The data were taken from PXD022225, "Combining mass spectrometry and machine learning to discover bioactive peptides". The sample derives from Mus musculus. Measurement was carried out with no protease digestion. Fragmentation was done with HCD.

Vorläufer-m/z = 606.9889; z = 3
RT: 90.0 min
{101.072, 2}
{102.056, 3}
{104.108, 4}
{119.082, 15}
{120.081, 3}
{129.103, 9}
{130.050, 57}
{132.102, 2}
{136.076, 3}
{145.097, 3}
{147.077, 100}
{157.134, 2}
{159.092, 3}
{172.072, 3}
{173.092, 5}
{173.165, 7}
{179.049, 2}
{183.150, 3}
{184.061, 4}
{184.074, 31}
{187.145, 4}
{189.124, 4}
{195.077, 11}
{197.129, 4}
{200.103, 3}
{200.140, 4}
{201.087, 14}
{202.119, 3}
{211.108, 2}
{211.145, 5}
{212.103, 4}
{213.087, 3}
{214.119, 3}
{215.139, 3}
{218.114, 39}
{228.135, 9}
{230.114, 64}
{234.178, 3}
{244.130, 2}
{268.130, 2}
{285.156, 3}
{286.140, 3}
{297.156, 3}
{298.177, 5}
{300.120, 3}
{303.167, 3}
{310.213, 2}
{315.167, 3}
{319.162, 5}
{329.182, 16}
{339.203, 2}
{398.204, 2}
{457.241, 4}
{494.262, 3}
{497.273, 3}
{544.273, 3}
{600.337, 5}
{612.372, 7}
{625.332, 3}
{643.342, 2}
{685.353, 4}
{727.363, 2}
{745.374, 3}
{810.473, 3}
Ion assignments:
ion	m/z
y_1 +Q	147.077
y_2 +A	218.114
y_3 +T	319.162
b_2 +TQ	230.114
b_3 +V	329.182
b_4 +Q	457.241
b_5 +S	544.273
b_6 +V	643.342
y_1-NH3	130.050
y_2-H2O	200.103
y_2-NH3	201.087
b_2-H2O	212.103
b_2-NH3	213.087
b_6-H2O	625.332
b_13-H2O^2	685.353
a_2	202.119
internal TA-CO	145.097
internal TA	173.092
internal TL-CO	187.145
internal TL-H2O	197.129
internal KA	200.140
internal TL	215.139
internal QV	228.135
internal DK	244.130
internal VQS-H2O	297.156
internal VQS	315.167
Imm-Q	101.072
Imm-E	102.056
Best hit: TQVQSVIDKASETLTAQ
Chance of being right: 99%
Molecular formula: C76H131N21O30
Explained intensity: 69%
Cleavages seen: 8 of 16
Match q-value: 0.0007
Organism: Mus musculus
Stretches of unproven order: T1-Q2, I7-L14